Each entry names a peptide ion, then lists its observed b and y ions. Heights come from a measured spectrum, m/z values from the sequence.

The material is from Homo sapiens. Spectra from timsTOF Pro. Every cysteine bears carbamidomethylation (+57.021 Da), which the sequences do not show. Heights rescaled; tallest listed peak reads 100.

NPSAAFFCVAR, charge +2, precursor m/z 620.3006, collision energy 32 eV
370.172	37	b4+
441.209	24	b5+
505.255	94	y4+
652.324	62	y5+
799.392	71	y6+
870.429	100	y7+
941.466	41	y8+
1028.498	21	y9+
1125.551	21	y10+

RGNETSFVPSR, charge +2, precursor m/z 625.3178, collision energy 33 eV
328.173	69	b3+
457.215	78	b4+
458.272	28	y4+
558.263	49	b5+
645.295	96	b6+
692.373	80	y6+
792.363	91	b7+
793.420	60	y7+
891.432	100	b8+
1075.517	47	b10+
1093.527	7	y10+

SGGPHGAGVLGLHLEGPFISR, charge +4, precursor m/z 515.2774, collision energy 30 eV
262.151	41	y2+
375.235	51	y3+
459.756	5	y8++
493.215	32	b6+
522.303	22	y4+
528.285	57	y9++
564.253	34	b7+
570.799	53	b13++
613.338	83	y11++
619.356	33	y5+
621.274	48	b8+
627.341	53	b14++
669.880	69	y12++
676.378	100	y6+
691.862	52	b15++
720.342	81	b9+
720.373	39	b16++
805.420	56	y7+
833.426	36	b10+
880.484	43	y17++
890.448	23	b11+
918.504	47	y8+
1003.532	15	b12+
1055.563	16	y9+
1225.669	30	y11+

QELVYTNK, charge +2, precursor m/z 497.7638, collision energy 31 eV
258.108	28	b2+
261.156	100	y2+
362.203	63	y3+
525.267	57	y4+
624.335	32	y5+
737.419	74	y6+

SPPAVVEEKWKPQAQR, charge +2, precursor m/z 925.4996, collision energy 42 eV
452.250	49	b5+
551.319	100	b6+
680.361	70	b7+
913.500	43	y7+
1170.638	26	y9+
1299.680	43	y10+
1398.749	70	y11+

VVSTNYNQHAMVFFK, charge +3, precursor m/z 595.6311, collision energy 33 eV
294.181	44	y2+
441.250	35	y3+
522.249	69	b9++
540.318	38	y4+
671.359	55	y5+
699.835	100	y11++
742.396	26	y6+
750.359	12	y12++
793.875	62	y13++
843.409	88	y14++
879.455	66	y7+
1007.513	56	y8+
1121.556	35	y9+
1284.619	44	y10+

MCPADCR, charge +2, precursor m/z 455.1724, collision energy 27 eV
335.150	30	y2+
450.177	31	y3+
521.214	19	y4+
618.266	100	y5+
778.297	15	y6+

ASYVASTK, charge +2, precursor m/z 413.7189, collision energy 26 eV
248.160	59	y2+
335.193	85	y3+
406.230	100	y4+
505.298	80	y5+
668.361	16	y6+
680.325	10	b7+
755.393	12	y7+

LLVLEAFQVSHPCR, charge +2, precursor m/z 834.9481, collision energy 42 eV
227.175	40	b2+
326.244	100	b3+
432.202	42	y3+
439.328	56	b4+
568.370	35	b5+
569.261	79	y4+
639.408	45	b6+
656.293	53	y5+
755.362	36	y6+
786.476	43	b7+
883.420	54	y7+
914.535	46	b8+
1030.489	20	y8+
1101.526	45	y9+
1230.568	24	y10+
1237.694	15	b11+
1442.721	42	y12+

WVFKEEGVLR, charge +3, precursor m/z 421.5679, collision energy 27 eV
288.203	48	y2+
387.271	69	y3+
415.740	93	y7++
444.293	100	y4+
489.274	67	y8++
538.809	65	y9++
573.336	72	y5+
702.378	91	y6+
830.473	69	y7+

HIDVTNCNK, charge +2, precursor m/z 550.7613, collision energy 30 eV
251.150	34	b2+
366.177	87	b3+
421.186	47	y3+
465.246	74	b4+
566.293	100	b5+
636.277	50	y5+
680.336	13	b6+
850.372	80	y7+
963.456	47	y8+

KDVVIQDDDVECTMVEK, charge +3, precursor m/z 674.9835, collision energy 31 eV
343.198	70	b3+
375.224	100	y3+
555.350	49	b5+
607.312	68	y5+
767.343	90	y6+
798.436	60	b7+
896.385	88	y7+
913.463	71	b8+
1127.558	75	b10+

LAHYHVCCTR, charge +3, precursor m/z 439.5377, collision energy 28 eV
276.167	62	y2+
298.618	5	y4++
322.187	58	b3+
416.681	48	y6++
436.197	43	y3+
485.251	11	b4+
566.742	44	y8++
596.228	71	y4+
622.310	40	b5+
695.296	84	y5+
832.355	100	y6+
995.419	28	y7+
1041.439	33	b8+